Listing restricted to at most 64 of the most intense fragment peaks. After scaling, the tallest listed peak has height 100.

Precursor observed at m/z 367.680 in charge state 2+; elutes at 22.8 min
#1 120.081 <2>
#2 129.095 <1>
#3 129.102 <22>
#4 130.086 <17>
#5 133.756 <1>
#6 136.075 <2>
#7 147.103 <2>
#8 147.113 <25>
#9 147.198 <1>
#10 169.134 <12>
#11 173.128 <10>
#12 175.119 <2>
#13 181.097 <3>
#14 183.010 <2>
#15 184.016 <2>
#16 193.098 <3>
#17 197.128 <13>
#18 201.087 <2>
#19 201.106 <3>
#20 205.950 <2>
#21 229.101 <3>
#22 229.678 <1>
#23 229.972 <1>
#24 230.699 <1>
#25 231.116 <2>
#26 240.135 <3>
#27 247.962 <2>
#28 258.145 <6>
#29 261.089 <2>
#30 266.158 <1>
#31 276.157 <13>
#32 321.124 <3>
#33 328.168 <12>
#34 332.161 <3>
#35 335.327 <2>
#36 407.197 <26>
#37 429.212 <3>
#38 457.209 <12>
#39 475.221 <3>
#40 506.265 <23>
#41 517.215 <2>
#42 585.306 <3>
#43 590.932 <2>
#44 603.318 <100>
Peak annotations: {"147.113": "y1 +K", "276.157": "y2 +E", "407.197": "y3 +M", "506.265": "y4 +V", "603.318": "y5 +P", "229.101": "b2 +MP", "328.168": "b3 +V", "129.102": "y1-H2O", "130.086": "y1-NH3", "258.145": "y2-H2O", "585.306": "y5-H2O", "201.106": "a2", "169.134": "PV-CO internal", "197.128": "PV internal", "231.116": "VM internal", "261.089": "ME internal", "457.209": "PVME internal"}
Ranked matches:
1. MPVMEK - probable, 90%
Theoretical neutral mass: 733.3503 Da
Intensity explained: 82%
Source protein: AP-1 complex subunit gamma-1 (AP1G1, O43747)

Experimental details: The sample is from Homo sapiens. Enzyme: trypsin. The spectra were recorded with HCD fragmentation.